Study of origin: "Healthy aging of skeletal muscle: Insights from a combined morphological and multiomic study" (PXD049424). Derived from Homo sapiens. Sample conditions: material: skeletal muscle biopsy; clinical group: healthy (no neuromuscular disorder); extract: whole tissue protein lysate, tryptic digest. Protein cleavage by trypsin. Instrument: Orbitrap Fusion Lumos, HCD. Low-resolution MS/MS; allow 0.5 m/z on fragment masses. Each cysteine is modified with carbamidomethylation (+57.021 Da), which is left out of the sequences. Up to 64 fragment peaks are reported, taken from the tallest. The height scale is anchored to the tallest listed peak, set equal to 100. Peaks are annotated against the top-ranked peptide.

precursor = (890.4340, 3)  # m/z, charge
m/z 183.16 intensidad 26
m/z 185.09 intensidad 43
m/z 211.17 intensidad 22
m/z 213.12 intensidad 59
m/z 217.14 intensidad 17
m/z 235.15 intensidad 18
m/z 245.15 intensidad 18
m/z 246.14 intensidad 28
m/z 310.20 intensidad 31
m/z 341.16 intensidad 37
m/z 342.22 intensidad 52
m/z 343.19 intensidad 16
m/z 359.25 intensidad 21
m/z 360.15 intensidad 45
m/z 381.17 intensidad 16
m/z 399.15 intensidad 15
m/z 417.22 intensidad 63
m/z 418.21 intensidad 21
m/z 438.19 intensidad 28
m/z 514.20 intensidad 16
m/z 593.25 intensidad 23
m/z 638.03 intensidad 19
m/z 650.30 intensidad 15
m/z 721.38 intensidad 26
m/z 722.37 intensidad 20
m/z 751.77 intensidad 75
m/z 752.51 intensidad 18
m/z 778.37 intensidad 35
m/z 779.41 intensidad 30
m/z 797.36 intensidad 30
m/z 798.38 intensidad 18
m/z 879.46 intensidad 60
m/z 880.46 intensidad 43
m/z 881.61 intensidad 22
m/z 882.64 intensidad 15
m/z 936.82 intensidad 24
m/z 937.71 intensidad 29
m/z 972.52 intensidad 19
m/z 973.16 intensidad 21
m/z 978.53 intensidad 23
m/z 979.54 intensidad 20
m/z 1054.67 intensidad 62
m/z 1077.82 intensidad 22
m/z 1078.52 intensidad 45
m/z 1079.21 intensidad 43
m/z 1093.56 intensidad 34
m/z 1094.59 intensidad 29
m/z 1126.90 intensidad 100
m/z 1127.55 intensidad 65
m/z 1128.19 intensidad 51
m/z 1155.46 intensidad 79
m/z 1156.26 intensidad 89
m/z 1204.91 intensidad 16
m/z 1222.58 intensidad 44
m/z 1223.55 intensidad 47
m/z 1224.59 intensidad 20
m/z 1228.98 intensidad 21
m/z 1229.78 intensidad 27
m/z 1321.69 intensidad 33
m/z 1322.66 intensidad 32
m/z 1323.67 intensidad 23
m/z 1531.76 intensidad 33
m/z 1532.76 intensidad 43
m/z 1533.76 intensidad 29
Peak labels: 246.14 is y2 +VK, 359.25 is y3 +L, 779.41 is y7, 880.46 is y8 +T, 979.54 is y9 +V, 1094.59 is y10 +D, 1223.55 is y11 +E, 1532.76 is y14 +PIV, 972.52 is y18 2+, 1078.52 is y20 2+ +PD, 1126.90 is y21 2+ +P, 751.77 is y21 3+, 1155.46 is y22 2+ +G, 1228.98 is y23 2+ +F, 213.12 is b2 +DP, 360.15 is b3 +F, 417.22 is b4 +G, 514.20 is b5 +P, 797.36 is b8 +PDA, 1156.26 is b22 2+, 399.15 is b4-H2O, 593.25 is b6-H2O, 185.09 is a2, 342.22 is y3-NH3 or b3-H2O, 936.82 is y17 2+ or b18-H2O 2+, 418.21 is b4 M+1, 798.38 is b8 M+1, 881.61 is y8 M+1, 1224.59 is y11 M+1, 1533.76 is y14 M+1
Best match: DPFGPPDAPDKPIVEDVTSN[Deamidated]SMLVK (tentative, 45%); else something unlisted (tentative, 55%)